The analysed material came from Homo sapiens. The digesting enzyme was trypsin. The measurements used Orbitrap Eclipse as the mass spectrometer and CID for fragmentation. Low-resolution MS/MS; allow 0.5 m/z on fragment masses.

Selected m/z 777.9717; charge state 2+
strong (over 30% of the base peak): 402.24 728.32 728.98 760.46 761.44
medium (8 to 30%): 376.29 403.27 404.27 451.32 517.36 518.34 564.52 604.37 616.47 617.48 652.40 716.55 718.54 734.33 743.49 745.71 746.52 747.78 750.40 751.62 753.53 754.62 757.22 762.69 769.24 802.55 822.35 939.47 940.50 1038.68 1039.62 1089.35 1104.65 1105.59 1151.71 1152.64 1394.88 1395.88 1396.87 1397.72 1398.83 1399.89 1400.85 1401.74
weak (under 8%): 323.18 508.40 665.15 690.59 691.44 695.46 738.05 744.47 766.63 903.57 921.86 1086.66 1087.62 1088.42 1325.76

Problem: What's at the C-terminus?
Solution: Lysine, K.

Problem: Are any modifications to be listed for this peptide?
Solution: Yes, it is modified: a TMTpro tag on the N-terminus and a TMTpro tag on K10.

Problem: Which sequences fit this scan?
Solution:
- [+304.2071]-VLVGETGSGK[+304.2071] (99%)

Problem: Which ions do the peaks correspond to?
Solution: 451.32 (y1), 508.40 (y2), 652.40 (y4), 753.53 (y5), 939.47 (y7), 1038.68 (y8), 1151.71 (y9), 404.27 (b1), 517.36 (b2), 616.47 (b3), 802.55 (b5), 903.57 (b6), 1104.65 (b9), 1086.66 (b9-H2O), 1087.62 (b9-NH3), 376.29 (a1), 769.24 (precursor-H2O^2+), 617.48 (b3 iso1), 754.62 (y5 iso1), 940.50 (y7 iso1), 1039.62 (y8 iso1), 1105.59 (b9 iso1)

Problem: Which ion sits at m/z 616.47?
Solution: The ion at m/z 616.47 is b3, corresponding to the first 3 residues (VLV), charge 1+.

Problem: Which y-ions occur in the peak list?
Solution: y1, y2, y4, y5, y7, y8 and y9.